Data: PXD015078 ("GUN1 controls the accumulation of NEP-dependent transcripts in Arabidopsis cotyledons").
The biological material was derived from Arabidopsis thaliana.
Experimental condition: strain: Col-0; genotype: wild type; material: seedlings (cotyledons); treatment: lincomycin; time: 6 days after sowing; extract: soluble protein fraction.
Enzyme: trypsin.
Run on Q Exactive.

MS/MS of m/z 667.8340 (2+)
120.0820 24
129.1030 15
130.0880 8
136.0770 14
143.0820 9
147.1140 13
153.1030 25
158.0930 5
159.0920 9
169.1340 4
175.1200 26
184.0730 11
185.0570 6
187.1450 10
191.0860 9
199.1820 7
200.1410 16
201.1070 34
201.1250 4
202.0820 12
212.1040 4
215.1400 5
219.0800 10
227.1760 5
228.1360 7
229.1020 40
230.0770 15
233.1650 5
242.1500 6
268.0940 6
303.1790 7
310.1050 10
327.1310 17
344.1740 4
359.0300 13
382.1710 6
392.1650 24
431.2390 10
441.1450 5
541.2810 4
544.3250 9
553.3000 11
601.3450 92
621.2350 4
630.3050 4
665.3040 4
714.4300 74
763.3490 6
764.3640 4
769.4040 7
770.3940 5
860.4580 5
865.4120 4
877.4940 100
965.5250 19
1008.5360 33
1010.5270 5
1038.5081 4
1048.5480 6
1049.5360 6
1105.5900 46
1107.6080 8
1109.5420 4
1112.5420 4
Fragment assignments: [(175.1200, "y1+ +R"), (303.1790, "y2+ +Q"), (431.2390, "y3+ +Q"), (544.3250, "y4+ +L"), (601.3450, "y5+ +G"), (714.4300, "y6+ +L"), (877.4940, "y7+ +Y"), (1008.5360, "y8+ +M"), (1105.5900, "y9+ +P"), (553.3000, "y9++"), (230.0770, "b2+ +ND"), (327.1310, "b3+ +P"), (621.2350, "b5+ +MY"), (158.0930, "y1-NH3+"), (310.1050, "b3-NH3+"), (441.1450, "b4-NH3+"), (202.0820, "a2+"), (201.1070, "int(PM-CO)"), (229.1020, "int(PM)"), (242.1500, "int(LQ)"), (392.1650, "int(PMY)"), (136.0770, "imm. Y")]
Interpretation: NDPMYLGLQQR
Certainty: 99%
Lower-ranked matches: none close
Matched intensity: 64%
Bonds covered: 9 of 10
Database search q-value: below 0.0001
Order taken from the database: N1-D2